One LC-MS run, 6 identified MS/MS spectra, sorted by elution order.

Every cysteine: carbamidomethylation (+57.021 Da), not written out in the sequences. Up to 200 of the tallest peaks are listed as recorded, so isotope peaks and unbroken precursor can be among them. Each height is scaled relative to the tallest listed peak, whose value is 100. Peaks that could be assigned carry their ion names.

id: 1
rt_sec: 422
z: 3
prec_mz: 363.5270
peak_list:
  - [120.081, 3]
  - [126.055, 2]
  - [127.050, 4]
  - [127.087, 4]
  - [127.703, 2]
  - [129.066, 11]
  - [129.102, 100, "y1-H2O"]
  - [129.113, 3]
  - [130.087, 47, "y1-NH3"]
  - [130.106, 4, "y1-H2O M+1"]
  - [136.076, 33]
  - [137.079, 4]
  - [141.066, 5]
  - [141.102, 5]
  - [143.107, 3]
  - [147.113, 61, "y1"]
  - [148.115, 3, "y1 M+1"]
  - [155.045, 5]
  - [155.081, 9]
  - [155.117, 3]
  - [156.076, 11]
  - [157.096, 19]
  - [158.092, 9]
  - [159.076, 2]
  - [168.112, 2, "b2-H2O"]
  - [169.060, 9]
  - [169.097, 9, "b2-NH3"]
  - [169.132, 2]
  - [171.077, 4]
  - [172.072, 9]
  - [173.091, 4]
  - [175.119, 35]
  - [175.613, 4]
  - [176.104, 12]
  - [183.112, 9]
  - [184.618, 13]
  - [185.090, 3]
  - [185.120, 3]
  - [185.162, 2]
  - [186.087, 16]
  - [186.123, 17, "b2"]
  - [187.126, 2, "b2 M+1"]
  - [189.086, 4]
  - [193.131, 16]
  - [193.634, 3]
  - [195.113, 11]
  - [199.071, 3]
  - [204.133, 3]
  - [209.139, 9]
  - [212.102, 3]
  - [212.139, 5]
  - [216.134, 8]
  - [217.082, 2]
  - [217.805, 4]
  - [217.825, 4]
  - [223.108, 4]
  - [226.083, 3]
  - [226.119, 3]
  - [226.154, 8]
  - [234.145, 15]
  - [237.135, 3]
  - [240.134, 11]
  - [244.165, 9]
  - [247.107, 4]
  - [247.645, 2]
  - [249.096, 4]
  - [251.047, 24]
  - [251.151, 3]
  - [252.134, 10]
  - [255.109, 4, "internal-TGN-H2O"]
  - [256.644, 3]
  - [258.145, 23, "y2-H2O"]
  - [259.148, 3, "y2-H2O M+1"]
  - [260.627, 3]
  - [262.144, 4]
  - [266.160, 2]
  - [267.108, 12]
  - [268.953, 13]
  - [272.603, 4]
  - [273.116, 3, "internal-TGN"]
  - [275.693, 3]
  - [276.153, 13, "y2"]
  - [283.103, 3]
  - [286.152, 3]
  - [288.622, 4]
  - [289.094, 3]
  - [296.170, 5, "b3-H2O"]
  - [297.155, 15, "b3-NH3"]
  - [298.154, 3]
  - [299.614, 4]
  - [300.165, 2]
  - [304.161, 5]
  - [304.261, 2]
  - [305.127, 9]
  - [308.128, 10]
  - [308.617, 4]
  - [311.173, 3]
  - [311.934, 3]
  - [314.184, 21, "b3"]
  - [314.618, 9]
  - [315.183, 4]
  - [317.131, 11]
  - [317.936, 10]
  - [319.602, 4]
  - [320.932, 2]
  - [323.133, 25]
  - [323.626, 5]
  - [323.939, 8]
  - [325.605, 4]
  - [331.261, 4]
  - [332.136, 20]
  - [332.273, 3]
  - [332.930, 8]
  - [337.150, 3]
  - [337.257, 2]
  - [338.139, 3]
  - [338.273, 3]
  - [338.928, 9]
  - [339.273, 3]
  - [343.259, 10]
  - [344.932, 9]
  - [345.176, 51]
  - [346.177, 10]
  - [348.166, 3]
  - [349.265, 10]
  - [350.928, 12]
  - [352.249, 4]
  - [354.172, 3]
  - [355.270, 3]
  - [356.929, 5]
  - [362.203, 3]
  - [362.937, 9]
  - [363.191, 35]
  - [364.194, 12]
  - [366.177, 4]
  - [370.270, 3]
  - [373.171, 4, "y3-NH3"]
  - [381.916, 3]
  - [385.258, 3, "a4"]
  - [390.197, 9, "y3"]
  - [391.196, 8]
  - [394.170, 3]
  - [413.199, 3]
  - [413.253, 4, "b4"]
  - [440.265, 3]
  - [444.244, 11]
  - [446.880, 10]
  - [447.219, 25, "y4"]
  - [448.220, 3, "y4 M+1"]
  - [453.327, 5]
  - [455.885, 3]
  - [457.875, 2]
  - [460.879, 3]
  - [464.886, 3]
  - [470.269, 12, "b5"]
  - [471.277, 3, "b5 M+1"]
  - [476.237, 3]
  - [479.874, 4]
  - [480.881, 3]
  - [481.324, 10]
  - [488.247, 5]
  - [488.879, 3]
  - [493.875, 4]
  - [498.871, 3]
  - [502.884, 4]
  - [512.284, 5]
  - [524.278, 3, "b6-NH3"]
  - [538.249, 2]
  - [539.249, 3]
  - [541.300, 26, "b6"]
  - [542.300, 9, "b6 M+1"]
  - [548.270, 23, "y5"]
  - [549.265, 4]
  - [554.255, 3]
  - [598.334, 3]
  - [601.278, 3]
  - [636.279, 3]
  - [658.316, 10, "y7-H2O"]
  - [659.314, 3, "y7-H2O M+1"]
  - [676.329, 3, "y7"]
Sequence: KGQVGATGNEK (prob. 0.99)

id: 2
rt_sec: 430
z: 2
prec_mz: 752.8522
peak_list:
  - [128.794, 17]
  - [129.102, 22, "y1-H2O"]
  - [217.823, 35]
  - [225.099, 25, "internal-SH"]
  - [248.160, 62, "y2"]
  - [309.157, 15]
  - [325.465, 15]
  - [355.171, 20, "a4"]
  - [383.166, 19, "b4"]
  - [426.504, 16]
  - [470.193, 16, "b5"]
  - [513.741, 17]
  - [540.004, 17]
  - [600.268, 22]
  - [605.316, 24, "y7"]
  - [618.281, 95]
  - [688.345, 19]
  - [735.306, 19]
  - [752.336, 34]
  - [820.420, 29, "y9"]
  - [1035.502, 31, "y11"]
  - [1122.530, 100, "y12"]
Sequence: ASSHSSQSQGGGSVTK (prob. 0.90)

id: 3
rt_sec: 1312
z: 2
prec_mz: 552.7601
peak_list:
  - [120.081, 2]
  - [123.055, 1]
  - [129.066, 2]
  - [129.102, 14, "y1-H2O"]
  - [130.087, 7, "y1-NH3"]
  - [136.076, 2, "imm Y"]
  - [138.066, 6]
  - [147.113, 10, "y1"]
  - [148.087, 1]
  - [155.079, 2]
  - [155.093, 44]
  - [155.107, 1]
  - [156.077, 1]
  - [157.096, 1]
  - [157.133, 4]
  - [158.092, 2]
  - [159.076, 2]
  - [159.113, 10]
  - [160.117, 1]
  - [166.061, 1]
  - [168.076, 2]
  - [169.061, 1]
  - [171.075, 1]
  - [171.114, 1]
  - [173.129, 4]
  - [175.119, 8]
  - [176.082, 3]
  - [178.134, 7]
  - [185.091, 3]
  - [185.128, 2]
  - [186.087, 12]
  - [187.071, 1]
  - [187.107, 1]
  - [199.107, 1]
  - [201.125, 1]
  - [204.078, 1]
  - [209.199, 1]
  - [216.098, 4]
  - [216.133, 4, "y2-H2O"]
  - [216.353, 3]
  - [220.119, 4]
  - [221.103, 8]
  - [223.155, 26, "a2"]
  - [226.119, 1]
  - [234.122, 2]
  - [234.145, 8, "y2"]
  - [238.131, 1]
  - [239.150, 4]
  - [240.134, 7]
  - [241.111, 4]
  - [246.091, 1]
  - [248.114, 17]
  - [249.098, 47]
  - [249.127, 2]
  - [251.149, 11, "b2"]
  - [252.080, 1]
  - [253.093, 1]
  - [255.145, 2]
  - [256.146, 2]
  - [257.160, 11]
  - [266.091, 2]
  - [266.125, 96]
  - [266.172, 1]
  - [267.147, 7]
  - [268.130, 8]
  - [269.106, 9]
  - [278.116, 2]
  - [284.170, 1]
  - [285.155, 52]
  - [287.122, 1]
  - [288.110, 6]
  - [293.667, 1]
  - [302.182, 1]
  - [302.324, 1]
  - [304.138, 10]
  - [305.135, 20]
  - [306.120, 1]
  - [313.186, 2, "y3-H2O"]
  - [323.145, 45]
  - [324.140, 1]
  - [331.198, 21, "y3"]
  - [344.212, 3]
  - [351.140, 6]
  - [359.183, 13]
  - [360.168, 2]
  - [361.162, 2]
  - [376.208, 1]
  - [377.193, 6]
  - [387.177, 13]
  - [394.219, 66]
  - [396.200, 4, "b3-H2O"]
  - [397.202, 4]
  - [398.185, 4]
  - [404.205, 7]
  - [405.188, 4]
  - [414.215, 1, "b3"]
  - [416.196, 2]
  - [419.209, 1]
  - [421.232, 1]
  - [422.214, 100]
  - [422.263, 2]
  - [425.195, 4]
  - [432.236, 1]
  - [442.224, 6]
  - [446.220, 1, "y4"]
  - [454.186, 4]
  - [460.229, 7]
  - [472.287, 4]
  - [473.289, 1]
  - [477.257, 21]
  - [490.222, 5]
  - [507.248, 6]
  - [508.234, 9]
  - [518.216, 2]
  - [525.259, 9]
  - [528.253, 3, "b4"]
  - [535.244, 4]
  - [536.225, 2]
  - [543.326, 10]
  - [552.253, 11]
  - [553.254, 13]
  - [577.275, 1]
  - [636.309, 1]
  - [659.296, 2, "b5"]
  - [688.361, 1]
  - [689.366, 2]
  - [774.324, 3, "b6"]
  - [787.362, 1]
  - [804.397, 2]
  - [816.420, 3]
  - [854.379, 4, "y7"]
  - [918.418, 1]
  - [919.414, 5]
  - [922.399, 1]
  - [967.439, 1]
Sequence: HIYNMDPSK (prob. 0.90)

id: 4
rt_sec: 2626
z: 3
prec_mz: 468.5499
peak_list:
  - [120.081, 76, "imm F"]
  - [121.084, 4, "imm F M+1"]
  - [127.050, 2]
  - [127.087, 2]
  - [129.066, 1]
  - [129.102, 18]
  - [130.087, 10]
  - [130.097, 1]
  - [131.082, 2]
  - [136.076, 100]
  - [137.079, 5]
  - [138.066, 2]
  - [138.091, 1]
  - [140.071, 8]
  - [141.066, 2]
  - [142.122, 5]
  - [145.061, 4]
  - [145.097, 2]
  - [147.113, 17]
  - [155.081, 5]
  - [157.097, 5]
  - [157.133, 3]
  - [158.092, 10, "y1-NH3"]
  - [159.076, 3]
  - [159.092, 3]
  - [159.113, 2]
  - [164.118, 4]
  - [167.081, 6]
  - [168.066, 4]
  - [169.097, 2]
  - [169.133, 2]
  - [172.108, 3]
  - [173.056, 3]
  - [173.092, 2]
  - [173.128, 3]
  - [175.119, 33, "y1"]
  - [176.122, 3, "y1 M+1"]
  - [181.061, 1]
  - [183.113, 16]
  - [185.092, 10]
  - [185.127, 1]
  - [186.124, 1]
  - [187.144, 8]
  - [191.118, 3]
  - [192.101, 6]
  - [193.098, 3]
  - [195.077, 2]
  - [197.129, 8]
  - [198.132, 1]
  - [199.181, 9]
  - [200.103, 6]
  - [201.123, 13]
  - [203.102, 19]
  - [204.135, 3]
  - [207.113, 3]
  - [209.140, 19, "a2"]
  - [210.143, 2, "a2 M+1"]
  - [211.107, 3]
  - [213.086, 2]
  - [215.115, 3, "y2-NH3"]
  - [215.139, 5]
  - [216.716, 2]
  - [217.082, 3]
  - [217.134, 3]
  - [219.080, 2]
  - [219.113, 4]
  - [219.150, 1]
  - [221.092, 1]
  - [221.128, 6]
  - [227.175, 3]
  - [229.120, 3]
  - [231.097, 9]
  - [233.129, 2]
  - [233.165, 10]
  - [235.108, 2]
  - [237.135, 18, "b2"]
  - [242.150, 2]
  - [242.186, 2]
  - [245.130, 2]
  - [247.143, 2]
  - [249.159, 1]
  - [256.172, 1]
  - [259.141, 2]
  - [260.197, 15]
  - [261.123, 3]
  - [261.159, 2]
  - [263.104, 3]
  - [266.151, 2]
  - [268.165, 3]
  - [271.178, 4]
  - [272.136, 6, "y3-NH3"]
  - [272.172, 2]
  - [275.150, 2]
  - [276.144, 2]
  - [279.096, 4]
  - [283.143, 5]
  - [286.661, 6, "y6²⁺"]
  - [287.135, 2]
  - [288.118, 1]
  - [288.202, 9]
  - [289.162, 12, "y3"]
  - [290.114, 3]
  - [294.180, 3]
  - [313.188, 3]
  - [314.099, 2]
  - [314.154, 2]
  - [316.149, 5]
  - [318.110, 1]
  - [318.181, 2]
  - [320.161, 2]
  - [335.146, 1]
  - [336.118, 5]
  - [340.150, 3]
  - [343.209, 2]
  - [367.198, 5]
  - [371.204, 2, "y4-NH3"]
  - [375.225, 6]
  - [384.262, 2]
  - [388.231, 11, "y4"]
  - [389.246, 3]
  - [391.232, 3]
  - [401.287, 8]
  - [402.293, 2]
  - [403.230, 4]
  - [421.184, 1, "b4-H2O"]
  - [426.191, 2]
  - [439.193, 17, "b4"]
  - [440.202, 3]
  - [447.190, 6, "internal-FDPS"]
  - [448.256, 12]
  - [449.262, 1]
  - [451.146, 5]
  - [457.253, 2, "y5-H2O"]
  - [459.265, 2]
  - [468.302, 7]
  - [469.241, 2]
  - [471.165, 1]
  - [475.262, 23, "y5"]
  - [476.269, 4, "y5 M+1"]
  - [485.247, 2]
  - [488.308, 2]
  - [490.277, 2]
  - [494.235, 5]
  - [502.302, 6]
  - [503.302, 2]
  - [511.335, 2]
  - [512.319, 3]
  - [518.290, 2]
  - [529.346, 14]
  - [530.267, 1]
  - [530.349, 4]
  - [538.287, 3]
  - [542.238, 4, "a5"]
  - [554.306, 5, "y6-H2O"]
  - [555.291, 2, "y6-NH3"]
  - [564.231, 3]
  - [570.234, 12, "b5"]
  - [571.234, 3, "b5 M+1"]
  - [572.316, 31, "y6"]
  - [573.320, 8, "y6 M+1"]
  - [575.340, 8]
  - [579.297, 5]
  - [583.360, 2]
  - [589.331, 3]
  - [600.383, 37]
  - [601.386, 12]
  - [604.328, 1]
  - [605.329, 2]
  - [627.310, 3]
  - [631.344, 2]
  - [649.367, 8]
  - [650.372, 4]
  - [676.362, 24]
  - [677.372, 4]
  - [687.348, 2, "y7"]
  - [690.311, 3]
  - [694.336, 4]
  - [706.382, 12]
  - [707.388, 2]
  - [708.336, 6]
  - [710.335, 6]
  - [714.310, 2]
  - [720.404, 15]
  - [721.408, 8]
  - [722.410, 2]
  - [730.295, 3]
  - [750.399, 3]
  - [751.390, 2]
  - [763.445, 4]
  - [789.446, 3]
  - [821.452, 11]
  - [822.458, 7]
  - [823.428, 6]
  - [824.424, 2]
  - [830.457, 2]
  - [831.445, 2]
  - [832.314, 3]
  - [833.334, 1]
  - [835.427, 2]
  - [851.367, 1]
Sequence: HVSDMFDPSVGGR (prob. 0.99)
Probably mixed in: DGYAQILR (2+, m/z 468.25): 173.056 [b2] | 288.202 [y2] | 336.118 [b3] | 401.287 [y3] | 529.346 [y4] | 600.383 [y5] | 763.445 [y6]

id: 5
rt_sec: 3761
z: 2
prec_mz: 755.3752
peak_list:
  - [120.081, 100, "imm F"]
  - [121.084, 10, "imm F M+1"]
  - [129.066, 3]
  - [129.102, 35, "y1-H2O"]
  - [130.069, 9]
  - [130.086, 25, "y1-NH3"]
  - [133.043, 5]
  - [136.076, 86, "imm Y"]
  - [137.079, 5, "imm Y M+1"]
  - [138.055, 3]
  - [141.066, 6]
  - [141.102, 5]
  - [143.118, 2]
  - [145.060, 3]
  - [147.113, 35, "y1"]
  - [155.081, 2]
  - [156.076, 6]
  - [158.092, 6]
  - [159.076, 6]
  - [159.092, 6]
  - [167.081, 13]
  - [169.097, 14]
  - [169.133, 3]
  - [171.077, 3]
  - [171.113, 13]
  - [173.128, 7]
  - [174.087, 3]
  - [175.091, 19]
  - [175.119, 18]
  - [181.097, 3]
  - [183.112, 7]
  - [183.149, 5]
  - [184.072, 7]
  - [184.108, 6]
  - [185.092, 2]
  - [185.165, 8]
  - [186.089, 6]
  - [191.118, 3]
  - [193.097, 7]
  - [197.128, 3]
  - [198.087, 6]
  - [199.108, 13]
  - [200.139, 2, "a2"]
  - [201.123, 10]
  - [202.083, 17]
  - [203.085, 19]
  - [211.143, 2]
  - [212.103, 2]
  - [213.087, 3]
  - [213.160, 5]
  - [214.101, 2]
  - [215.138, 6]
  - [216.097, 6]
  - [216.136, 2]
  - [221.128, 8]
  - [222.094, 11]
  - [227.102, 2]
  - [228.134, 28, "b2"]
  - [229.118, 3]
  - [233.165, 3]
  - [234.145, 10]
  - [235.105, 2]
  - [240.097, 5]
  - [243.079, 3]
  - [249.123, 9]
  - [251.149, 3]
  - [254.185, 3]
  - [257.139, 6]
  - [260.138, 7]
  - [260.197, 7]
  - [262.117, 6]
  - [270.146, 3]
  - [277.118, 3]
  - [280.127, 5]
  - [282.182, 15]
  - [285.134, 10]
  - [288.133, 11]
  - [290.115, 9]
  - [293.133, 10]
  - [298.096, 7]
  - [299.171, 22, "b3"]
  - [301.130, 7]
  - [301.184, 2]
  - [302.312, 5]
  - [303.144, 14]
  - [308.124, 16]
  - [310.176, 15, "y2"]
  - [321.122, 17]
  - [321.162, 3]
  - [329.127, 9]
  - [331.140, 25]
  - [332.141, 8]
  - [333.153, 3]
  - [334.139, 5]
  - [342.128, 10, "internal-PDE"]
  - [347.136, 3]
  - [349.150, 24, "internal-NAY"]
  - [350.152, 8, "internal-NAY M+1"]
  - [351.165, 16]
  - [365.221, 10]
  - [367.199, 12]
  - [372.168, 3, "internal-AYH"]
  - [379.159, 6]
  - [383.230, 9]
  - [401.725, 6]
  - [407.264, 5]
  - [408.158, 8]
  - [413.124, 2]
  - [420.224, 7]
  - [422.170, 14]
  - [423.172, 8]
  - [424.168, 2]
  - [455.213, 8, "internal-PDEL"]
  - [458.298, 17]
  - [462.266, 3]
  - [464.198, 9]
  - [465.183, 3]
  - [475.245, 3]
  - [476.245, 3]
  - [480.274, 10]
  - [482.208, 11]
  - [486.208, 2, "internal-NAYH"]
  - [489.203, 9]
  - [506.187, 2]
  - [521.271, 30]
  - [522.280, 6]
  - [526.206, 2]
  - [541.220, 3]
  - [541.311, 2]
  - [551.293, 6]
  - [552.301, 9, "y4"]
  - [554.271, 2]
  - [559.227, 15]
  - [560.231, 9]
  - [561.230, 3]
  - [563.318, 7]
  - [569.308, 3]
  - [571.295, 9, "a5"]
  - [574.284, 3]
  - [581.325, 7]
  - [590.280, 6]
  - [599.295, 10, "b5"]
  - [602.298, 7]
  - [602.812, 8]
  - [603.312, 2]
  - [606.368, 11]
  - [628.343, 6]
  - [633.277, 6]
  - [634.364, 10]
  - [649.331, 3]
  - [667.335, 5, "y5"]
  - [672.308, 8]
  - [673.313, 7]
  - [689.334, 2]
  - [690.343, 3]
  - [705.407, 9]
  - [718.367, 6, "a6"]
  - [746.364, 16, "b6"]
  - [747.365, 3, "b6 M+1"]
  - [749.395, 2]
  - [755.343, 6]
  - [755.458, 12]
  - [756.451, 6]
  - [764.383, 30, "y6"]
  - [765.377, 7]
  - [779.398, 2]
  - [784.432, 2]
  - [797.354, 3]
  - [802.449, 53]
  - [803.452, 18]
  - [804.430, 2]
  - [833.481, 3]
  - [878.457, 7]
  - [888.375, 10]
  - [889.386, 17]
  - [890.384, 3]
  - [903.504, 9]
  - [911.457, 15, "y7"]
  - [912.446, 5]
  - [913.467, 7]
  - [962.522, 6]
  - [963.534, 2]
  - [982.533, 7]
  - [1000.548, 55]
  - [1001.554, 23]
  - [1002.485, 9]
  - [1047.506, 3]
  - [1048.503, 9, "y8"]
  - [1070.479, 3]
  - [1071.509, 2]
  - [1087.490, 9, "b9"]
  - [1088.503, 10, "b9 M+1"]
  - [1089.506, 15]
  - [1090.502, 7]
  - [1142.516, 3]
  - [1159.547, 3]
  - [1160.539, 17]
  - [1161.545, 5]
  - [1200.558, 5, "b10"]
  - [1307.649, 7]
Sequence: INAYHFPDELYK (prob. 0.99)

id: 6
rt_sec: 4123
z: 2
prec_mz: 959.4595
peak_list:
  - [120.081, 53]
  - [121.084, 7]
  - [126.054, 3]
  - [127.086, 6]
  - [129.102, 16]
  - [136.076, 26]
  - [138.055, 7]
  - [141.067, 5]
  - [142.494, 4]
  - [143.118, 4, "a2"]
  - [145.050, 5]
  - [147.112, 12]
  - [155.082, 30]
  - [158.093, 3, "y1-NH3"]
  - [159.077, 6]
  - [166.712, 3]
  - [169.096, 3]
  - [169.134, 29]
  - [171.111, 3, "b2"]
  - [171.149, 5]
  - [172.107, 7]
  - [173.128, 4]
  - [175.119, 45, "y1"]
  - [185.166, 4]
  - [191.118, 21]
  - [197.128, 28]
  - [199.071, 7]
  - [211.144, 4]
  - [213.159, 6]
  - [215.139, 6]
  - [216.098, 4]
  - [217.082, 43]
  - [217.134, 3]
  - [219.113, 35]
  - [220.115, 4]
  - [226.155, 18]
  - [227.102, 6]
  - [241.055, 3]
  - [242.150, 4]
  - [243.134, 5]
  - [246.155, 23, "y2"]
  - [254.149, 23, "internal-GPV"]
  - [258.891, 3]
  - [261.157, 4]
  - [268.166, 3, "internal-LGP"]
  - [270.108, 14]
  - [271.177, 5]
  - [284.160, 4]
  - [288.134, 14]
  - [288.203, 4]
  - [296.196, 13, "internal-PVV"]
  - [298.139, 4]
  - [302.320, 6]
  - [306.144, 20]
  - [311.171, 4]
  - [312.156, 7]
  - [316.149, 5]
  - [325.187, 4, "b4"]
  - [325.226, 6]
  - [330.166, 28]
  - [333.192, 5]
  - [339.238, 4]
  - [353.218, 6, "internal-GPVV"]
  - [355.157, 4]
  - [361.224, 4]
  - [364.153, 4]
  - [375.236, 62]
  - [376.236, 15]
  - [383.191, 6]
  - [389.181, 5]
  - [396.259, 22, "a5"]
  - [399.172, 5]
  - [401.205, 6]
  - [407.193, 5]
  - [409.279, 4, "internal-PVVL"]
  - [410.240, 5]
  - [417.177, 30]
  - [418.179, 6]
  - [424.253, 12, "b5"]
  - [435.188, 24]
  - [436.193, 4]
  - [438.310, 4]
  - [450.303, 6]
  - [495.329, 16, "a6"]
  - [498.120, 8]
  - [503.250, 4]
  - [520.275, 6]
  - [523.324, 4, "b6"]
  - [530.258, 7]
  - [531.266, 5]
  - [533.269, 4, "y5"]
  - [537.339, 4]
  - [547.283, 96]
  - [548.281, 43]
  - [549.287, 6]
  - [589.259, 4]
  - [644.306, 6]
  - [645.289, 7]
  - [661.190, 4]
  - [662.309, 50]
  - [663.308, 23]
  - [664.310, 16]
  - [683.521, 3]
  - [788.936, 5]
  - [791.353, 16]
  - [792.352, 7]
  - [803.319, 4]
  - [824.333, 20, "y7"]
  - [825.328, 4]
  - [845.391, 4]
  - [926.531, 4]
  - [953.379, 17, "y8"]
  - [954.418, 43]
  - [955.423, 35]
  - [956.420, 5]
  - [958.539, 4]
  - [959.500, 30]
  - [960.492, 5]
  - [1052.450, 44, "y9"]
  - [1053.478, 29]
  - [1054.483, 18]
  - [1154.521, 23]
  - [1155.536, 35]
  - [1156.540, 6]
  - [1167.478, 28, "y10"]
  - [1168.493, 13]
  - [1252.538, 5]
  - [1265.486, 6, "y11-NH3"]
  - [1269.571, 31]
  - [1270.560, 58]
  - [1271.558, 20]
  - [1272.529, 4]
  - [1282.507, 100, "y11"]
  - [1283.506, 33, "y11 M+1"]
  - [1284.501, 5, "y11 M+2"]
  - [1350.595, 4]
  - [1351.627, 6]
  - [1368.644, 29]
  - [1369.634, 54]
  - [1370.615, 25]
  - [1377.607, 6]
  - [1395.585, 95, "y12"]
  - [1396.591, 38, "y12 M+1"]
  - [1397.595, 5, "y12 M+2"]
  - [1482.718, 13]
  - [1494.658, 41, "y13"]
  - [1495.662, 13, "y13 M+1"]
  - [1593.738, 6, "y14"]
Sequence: GLGPVVLDDVECMGTEAR (prob. 0.99)
Probably mixed in: FASEIVDTVYEDGDSIR (2+, m/z 958.45): 219.113 [b2] | 288.203 [y2] | 306.144 [b3] | 375.236 [y3] | 435.188 [b4] | 547.283 [y5] | 662.309 [y6] | 791.353 [y7] | 954.418 [y8] | 1053.478 [y9]

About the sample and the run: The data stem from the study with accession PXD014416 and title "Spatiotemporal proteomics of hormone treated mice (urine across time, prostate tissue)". The biological material was derived from Mus musculus. A mouse model of hormone-induced urinary dysfunction (bladder outlet obstruction) was studied by label-free proteomics. Urine was collected from the same mice before and after 2, 4 and 8 weeks of hormone pellet treatment, and prostate tissue from treated and untreated mice was collected after 8 weeks. Urine: 3 kDa filter, urea in-solution trypsin digestion, C18 desalting. Prostate: SDS/deoxycholate homogenization, 30 kDa filter-aided trypsin digestion, SCX and C18 cleanup. NanoLC C18, Q Exactive HF, top-15 DDA HCD, label-free. Experimental condition: material: prostate; treatment: untreated; time: 8 weeks. The protein sample was treated with trypsin for digestion. Peptides were fragmented with HCD.